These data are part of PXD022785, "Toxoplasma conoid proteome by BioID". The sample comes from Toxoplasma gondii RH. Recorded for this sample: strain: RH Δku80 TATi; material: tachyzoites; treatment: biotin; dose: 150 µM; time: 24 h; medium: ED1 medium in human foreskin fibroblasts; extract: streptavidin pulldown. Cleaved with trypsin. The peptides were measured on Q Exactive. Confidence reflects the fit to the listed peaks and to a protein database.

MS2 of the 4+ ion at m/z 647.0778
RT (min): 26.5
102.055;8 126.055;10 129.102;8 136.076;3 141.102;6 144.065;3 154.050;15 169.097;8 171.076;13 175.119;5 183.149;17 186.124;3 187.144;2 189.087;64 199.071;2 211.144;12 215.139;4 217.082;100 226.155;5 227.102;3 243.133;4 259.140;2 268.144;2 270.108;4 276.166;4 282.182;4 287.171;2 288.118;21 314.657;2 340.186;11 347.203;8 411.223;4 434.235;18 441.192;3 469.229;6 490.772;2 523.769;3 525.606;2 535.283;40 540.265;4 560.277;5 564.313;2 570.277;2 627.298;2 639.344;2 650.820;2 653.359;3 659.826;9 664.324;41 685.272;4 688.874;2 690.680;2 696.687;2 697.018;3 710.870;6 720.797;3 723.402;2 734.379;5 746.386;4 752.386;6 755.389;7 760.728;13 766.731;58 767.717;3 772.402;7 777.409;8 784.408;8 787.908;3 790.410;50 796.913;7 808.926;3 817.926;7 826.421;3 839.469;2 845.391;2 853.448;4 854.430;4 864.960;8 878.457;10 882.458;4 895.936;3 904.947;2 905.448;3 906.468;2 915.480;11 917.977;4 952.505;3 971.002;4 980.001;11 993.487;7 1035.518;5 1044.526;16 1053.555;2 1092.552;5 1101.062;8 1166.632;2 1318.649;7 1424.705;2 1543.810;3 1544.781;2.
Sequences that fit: {"SEAPLEETGKPKPEVDTLETSATR": 0.99}
Mods: none
Chemical formula: C109H181N29O43
Monoisotopic mass: 2584.2868 Da
Precursor mass error: -1.8 ppm
Intensity explained: 78%
Cleavages seen: 20 of 23
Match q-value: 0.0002
Protein: RRM domain-containing protein (BN1205_025340, B9PHI3)
Position in protein: 96-119
Stretches of unproven order: S1-E2, G9-K10, P13-E14
Fragment annotation: 102.06 imm(E); 141.10 int AP-28; 169.10 int AP; 175.12 y1; 183.15 int PL-28; 186.12 int GK; 187.14 int TL-28; 189.09 a2; 199.07 b2-18; 211.14 int PL; 215.14 int TL; 217.08 b2; 226.16 int KP; 227.10 int PE; 243.13 int LE; 259.14 y2-17; 268.14 y5(2+); 270.11 b3-18; 276.17 y2; 282.18 int APL; 287.17 int TGK; 288.12 b3; 340.19 int PLE; 347.20 y3; 411.22 int EAPL; 434.24 y4; 469.23 int PLEE; 535.28 y5; 570.28 b11(2+); 627.30 b6; 650.82 y12-18(2+); 659.83 y12(2+); 664.32 y6; 696.69 y19(3+); 697.02 y19(3+)+i; 734.38 y20(3+); 766.73 y21(3+); 772.40 y14(2+); 777.41 y7; 787.91 b15-18(2+); 790.41 y22(3+); 796.91 b15(2+); 854.43 b16(2+); 864.96 y16(2+); 878.46 y8; 895.94 b17-18(2+); 904.95 b17(2+); 905.45 b17(2+)+i; 915.48 y17(2+); 971.00 y18-18(2+); 980.00 y18(2+); 993.49 y9; 1035.52 y19-18(2+); 1044.53 y19(2+); 1092.55 y10; 1101.06 y20(2+); 1318.65 y12